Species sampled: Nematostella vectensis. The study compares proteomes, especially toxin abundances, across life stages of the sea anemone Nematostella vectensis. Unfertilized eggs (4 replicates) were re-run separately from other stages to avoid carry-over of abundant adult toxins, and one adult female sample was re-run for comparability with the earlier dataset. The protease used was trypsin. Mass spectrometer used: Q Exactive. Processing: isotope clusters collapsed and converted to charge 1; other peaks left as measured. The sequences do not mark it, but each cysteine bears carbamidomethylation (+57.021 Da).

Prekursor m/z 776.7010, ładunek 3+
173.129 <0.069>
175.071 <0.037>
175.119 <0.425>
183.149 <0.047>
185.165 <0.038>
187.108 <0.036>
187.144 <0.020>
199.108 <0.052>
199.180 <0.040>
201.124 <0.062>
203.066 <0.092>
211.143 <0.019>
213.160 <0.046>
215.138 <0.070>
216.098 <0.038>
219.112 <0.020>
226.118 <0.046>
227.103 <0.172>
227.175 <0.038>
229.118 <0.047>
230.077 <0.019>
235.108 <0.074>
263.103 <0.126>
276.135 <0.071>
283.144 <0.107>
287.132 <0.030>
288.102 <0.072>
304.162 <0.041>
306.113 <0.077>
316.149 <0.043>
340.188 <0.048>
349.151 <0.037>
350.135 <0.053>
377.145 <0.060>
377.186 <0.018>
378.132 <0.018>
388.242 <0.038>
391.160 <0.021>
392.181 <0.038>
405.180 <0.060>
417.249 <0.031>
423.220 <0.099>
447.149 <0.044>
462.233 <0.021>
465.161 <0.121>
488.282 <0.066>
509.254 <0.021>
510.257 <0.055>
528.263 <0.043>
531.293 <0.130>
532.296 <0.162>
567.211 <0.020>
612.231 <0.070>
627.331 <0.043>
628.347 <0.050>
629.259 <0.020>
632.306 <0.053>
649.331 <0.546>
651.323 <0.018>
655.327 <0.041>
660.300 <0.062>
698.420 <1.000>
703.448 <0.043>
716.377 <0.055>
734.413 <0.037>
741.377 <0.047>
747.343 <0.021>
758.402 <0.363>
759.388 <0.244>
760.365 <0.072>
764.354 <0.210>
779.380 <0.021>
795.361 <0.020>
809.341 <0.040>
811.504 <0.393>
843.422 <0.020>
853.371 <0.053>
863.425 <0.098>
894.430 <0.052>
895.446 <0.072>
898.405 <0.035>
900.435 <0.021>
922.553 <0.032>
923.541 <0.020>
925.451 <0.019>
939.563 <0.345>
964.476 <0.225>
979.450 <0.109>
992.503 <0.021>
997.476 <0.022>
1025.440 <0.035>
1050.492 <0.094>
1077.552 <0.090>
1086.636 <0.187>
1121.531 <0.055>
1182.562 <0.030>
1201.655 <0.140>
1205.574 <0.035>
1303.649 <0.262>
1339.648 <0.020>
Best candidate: SSMVLNDFMPEITVDPQNYK - 0.99
Formula: C102H158N24O34S2
Mass error: -0.1 ppm
Bonds covered: 11 of 19
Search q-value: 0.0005
Species: Nematostella vectensis
Precursor neutral mass: 2327.081 Da
Residues the ladder does not order: L5-N6, F8-M9, P10-E11, P16-K20
Marked peaks: b2 = 175.071, b3-H2O = 288.102, b3 = 306.113, int TVD = 316.149, int PEI = 340.188, int NDF = 377.145, a4 = 377.186, b4 = 405.180, b6 = 632.306, y5 = 649.331, int PEITVD = 655.327, b7 = 747.343, y6 = 764.354, y7 = 863.425, y8 = 964.476, b9 = 1025.440, y9 = 1077.552, y11 = 1303.649